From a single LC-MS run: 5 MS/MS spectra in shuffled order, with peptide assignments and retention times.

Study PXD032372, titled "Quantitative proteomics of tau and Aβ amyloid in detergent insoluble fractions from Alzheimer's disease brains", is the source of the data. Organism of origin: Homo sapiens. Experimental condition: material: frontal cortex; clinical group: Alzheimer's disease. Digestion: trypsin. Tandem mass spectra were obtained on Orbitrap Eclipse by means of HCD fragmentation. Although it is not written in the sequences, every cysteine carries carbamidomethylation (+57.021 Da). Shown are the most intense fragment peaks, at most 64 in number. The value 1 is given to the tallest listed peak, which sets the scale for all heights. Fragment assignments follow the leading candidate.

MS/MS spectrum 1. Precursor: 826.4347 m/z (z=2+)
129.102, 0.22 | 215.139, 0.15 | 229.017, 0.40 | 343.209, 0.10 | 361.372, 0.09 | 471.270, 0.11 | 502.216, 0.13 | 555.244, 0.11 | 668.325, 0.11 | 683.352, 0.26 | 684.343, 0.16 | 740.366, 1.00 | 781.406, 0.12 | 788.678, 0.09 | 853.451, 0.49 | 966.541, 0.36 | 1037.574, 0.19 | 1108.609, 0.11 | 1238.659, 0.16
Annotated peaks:
  343.209 y3
  471.270 y4
  683.352 y6
  740.366 y7
  853.451 y8
  966.541 y9
  1037.574 y10
  1108.609 y11
  668.325 b7-H2O
  781.406 b8-H2O
Candidate: IATEEAALLGPDQPAR
Confidence: 98%
Retention time: 64.7 min

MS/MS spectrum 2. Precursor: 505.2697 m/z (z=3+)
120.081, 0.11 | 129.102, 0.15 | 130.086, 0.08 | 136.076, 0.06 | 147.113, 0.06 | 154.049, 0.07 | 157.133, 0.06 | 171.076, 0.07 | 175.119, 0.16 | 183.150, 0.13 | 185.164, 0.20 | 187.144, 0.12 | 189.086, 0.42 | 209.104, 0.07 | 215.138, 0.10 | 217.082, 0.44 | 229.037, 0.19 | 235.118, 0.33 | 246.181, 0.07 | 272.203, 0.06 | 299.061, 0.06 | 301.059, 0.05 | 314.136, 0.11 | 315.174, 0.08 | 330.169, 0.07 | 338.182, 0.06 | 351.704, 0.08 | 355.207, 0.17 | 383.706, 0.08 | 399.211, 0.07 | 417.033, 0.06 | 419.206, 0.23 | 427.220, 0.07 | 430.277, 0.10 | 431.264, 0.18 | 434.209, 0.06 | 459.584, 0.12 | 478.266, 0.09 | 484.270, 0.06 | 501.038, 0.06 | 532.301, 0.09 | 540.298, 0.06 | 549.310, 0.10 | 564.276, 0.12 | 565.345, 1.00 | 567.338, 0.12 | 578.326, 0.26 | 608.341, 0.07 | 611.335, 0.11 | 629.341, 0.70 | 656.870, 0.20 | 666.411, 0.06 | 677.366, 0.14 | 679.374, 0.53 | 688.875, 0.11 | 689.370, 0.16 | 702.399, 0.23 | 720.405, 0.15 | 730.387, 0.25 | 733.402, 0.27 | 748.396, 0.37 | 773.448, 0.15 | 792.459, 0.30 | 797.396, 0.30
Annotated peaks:
  175.119 y1
  419.206 y3
  532.301 y4
  629.341 y5
  315.174 y5(2+)
  383.706 y6(2+)
  688.875 y12(2+)
  459.584 y12(3+)
  235.118 b2
  564.276 b5
  677.366 b6
  748.396 b7
  355.207 y3-CH4SO
  565.345 y5-CH4SO
  702.399 y6-CH4SO
  351.704 y6-CH4SO(2+)
  656.870 y12-CH4SO(2+)
  730.387 b7-H2O
  720.405 a7
  314.136 internal PTD
  427.220 internal PTDL
  540.298 internal PTDLL
  611.335 internal PTDLLA
Candidate: HPTDLLAHPLPM(ox)R
Confidence: 99%
Retention time: 48.1 min

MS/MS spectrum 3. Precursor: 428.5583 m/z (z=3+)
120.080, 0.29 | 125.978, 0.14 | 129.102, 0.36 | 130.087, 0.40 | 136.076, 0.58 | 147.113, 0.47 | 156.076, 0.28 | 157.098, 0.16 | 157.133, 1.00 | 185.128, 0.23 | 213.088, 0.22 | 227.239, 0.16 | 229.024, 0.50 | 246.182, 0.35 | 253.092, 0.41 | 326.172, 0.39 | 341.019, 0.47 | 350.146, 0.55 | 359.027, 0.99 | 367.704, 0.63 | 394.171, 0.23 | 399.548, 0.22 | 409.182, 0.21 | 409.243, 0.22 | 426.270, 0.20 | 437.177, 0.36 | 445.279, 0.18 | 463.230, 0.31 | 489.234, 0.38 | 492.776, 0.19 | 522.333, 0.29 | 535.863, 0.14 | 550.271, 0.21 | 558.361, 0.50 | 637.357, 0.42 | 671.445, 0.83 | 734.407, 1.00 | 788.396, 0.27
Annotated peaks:
  147.113 y1
  246.182 y2
  409.243 y3
  522.333 y4
  637.357 y5
  734.407 y6
  367.704 y6(2+)
  492.776 y8(2+)
  399.548 y10(3+)
  437.177 b4
  550.271 b5
  129.102 y1-H2O
  130.087 y1-NH3
  157.098 a2
  409.182 a4
  326.172 internal LPD
  350.146 internal PDH
  463.230 internal PDHL
  489.234 internal PDLY
  136.076 immonium Y
Candidate: SPDHLPDLYVK
Confidence: 99%
Retention time: 55.8 min

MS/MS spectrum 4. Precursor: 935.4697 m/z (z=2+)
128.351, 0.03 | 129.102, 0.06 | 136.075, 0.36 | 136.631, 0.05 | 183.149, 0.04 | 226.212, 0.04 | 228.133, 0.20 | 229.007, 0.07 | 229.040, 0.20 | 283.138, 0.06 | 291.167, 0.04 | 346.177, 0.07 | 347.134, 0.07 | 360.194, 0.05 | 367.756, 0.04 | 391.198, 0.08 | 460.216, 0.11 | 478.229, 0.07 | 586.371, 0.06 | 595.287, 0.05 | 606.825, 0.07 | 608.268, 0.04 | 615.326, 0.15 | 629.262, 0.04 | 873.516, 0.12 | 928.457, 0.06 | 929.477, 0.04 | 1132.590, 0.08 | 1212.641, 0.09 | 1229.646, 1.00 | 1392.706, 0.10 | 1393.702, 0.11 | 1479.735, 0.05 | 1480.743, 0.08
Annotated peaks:
  360.194 y3
  586.371 y5
  873.516 y8
  1132.590 y11
  1229.646 y12
  615.326 y12(2+)
  1392.706 y13
  1479.735 y14
  228.133 b2
  391.198 b3
  478.229 b4
  1212.641 y12-NH3
  460.216 b4-H2O
  136.075 immonium Y
  1393.702 y13+i
  1480.743 y14+i
Candidate: LNYSYPGSDSSLLINAR
Confidence: 99%
Retention time: 81.2 min

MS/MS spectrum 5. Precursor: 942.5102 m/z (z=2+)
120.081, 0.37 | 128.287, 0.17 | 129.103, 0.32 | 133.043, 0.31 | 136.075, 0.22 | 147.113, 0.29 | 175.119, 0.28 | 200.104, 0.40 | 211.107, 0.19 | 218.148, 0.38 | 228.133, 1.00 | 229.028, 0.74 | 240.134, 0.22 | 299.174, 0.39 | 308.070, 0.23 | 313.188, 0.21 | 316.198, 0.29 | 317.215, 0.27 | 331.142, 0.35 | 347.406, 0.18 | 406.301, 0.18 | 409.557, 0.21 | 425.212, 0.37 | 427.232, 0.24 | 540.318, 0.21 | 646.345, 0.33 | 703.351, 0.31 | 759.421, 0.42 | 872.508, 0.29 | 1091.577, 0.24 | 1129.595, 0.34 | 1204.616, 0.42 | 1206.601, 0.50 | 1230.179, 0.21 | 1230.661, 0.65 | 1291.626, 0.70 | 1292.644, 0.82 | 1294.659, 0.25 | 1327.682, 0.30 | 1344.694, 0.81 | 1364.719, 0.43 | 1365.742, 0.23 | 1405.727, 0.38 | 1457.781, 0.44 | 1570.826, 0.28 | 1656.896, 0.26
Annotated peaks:
  147.113 y1
  218.148 y2
  317.215 y3
  646.345 y6
  759.421 y7
  872.508 y8
  1129.595 y10
  1230.661 y11
  1344.694 y12
  1457.781 y13
  1656.896 y15
  228.133 b2
  299.174 b3
  427.232 b4
  540.318 b5
  129.103 y1-H2O
  1327.682 y12-NH3
  211.107 b2-NH3
  200.104 internal QA
  313.188 internal AQL
Candidate: VQAQLNTEQLLDDVVAK
Confidence: 99%
Retention time: 92.9 min